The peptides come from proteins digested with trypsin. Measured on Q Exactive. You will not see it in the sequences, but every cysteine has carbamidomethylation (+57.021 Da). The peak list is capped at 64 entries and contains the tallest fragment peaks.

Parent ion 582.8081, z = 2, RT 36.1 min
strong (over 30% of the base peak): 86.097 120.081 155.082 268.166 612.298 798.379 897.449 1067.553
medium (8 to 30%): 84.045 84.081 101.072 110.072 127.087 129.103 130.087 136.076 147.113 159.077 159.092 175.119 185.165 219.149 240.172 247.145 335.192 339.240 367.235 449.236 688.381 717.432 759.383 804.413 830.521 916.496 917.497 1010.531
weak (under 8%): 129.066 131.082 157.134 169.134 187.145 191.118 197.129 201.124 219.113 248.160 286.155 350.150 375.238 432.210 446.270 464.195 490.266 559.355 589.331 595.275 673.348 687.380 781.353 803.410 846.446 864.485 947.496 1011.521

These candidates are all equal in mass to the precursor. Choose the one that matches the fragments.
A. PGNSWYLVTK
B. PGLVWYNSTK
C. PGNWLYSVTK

PGLVWYNSTK, labeled B. Count the b and y ions that match: 5 for A, 12 for B and 5 for C.

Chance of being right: 99%
What each peak is: 147.113 y1; 248.160 y2; 335.192 y3; 449.236 y4; 612.298 y5; 798.379 y6; 897.449 y7; 1010.531 y8; 1067.553 y9; 155.082 b2; 268.166 b3; 367.235 b4; 129.103 y1-H2O; 130.087 y1-NH3; 432.210 y4-NH3; 595.275 y5-NH3; 781.353 y6-NH3; 127.087 a2; 240.172 a3; 339.240 a4; 286.155 internal VW; 350.150 internal WY; 464.195 internal WYN; 84.081 immonium K-NH3; 86.097 immonium L/I; 136.076 immonium Y; 159.092 immonium W